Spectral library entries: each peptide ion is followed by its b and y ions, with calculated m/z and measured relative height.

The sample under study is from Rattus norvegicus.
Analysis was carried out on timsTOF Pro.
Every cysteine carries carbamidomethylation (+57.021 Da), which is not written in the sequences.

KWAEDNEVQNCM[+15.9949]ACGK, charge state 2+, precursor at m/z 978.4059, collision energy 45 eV
364.16	60	y3
630.29	100	b5
742.27	50	y6
856.31	65	y7
873.37	23	b7
972.44	52	b8
1083.44	34	y9
1100.50	44	b9
1326.52	23	y11

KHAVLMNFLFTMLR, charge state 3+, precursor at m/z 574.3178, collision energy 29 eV
275.18	17	b5^2
334.18	31	y5^2
397.72	28	b7^2
419.24	11	y3
436.27	17	b4
471.25	22	b8^2
520.29	53	y4
521.28	6	y8^2
527.80	20	b9^2
549.35	21	b5
651.85	25	b11^2
667.36	100	y5
680.39	26	b6
780.44	11	y6
794.43	16	b7
927.51	16	y7
941.50	16	b8
1041.56	5	y8
1054.59	24	b9

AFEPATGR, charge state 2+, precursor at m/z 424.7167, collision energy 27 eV
219.11	14	b2
232.14	15	y2
333.19	15	y3
348.16	9	b3
404.23	22	y4
501.28	100	y5
630.32	57	y6
777.39	10	y7

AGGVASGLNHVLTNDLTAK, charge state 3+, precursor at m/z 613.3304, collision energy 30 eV
285.16	26	b4
356.19	27	b5
432.28	18	y4
547.31	25	y5
556.31	35	y10^2
613.33	71	b8
661.35	20	y6
669.87	11	y12^2
698.38	27	y13^2
741.90	48	y14^2
762.40	11	y7
777.42	100	y15^2
826.95	33	y16^2
855.46	26	y17^2
875.48	21	y8
883.97	17	y18^2
974.55	19	y9

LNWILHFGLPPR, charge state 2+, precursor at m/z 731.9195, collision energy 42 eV
228.13	60	b2
369.22	40	y3
414.21	33	b3
482.31	38	y4
527.30	35	b4
539.33	79	y5
686.40	100	y6
777.44	35	b6
823.46	88	y7
936.54	41	y8
981.53	34	b8
1049.63	43	y9
1094.61	19	b9
1235.70	38	y10

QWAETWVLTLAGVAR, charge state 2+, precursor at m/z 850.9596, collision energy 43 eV
386.18	94	b3
586.37	100	y6
687.41	74	y7
800.50	41	y8
899.57	86	y9
901.42	64	b7
1085.65	40	y10
1186.69	50	y11
1315.74	45	y12

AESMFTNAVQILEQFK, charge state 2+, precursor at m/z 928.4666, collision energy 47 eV
288.12	80	b3
294.18	39	y2
422.24	22	y3
551.28	35	y4
664.37	66	y5
667.28	27	b6
777.45	100	y6
781.32	9	b7
852.36	52	b8
905.51	58	y7
1004.58	31	y8
1075.61	46	y9
1079.48	7	b10
1189.66	7	y10
1192.57	14	b11
1290.71	53	y11
1437.77	25	y12

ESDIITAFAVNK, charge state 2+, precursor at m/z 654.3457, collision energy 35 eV
332.11	96	b3
360.22	43	y3
431.26	58	y4
445.19	73	b4
578.33	81	y5
649.37	78	y6
750.41	99	y7
863.50	100	y8
1091.61	24	y10
1178.64	53	y11

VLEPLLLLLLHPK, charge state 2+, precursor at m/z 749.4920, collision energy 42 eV
213.16	59	b2
244.17	65	y2
342.20	32	b3
494.31	40	y4
607.39	99	y5
720.48	100	y6
778.51	55	b7
833.56	65	y7
946.64	45	y8
1059.73	60	y9
1156.78	34	y10
1285.82	10	y11

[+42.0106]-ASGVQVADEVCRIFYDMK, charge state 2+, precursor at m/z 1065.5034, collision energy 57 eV
258.11	46	b3
357.18	77	b4
485.24	100	b5
556.24	18	y4
584.30	54	b6
703.31	81	y5
770.37	35	b8